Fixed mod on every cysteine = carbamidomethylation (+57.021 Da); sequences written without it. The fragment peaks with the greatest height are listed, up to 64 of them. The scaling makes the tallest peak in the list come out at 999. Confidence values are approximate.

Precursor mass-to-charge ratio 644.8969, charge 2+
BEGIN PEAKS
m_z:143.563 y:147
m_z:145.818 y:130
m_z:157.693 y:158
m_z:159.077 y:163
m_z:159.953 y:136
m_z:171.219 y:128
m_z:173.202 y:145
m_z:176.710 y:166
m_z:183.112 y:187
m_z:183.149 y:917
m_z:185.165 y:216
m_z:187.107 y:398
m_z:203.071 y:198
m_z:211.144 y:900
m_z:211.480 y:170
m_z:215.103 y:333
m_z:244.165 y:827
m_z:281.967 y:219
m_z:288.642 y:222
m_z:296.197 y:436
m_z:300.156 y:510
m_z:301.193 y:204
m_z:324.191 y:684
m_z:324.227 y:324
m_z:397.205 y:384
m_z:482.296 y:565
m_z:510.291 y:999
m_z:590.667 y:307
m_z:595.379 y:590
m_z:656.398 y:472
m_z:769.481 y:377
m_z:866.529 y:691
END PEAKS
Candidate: (-17.03)-QVIVPLLDALPK, probable
PTMs: cyclisation to pyroglutamate on the N-terminus; Molecular formula: C62H105N13O16; Theoretical neutral mass: 1287.7802 Da; Cleavages seen: 5 of 11; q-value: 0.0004; From protein: Importin subunit beta-4 (MMYC01_200851, A0A175WGT3); Taxon: Madurella mycetomatis; Precursor neutral mass: 1287.779 Da
Peak annotations: a2+ at 183.112, y2+ at 244.165, a3+ at 296.197, int. LDA at 300.156, b3+ at 324.191, int. PLL at 324.227, int. DALP at 397.205, int. PLLDA at 510.291, y6+ at 656.398, y7+ at 769.481, y8+ at 866.529

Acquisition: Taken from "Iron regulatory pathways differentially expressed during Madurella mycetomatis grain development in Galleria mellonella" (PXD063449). Taxonomy: Madurella mycetomatis. Conditions of this sample: strain: MM55; material: mycelia; treatment: iron limitation; time: 7 days; medium: iron-deplete yeast nitrogen base with glucose and glutamine, pH 6.5; extract: SDS lysate, FASP tryptic digest. The peptides result from digestion with trypsin. Which instrument and fragmentation? Q Exactive and HCD.